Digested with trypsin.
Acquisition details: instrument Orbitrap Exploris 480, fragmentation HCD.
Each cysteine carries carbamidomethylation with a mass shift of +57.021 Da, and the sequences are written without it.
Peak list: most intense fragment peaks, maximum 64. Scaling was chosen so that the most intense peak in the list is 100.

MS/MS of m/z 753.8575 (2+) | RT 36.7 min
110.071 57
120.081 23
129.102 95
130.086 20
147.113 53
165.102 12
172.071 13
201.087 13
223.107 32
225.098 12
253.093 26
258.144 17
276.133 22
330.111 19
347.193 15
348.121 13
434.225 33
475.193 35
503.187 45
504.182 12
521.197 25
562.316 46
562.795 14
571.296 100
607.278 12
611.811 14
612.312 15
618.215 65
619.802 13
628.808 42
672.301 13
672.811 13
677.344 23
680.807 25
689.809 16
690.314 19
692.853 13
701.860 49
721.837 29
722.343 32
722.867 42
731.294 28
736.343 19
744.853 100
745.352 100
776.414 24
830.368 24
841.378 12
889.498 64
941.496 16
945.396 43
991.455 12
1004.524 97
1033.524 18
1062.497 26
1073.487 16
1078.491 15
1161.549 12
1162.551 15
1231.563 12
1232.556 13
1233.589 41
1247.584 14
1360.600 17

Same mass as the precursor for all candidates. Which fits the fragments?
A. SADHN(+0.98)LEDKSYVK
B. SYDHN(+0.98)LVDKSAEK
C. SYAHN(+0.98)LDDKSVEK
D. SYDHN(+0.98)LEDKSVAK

SYDHN(+0.98)LVDKSAEK, candidate B. Count of matched b and y ions: 4 for A, 19 for B, 5 for C and 11 for D.

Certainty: 99%
Matched peaks:
| m/z | ion |
|---|---|
| 147.113 | y1 |
| 347.193 | y3 |
| 434.225 | y4 |
| 562.316 | y5 |
| 677.344 | y6 |
| 776.414 | y7 |
| 889.498 | y8 |
| 1004.524 | y9 |
| 571.296 | y10^2+ |
| 628.808 | y11^2+ |
| 503.187 | b4 |
| 618.215 | b5 |
| 731.294 | b6 |
| 830.368 | b7 |
| 945.396 | b8 |
| 1073.487 | b9 |
| 1231.563 | b11 |
| 1360.600 | b12 |
| 680.807 | b12^2+ |
| 129.102 | y1-H2O |
| 130.086 | y1-NH3 |
| 258.144 | y2-H2O |
| 619.802 | y11-H2O^2+ |
| 348.121 | b3-H2O |
| 607.278 | b11-H2O^2+ |
| 223.107 | a2 |
| 475.193 | a4 |
| 744.853 | prec-H2O^2+ |
| 745.352 | prec-NH3^2+ |
| 201.087 | internal AE |
| 225.098 | internal DH-CO |
| 253.093 | internal DH |
| 110.071 | immonium H |
| 1232.556 | b11 M+1 |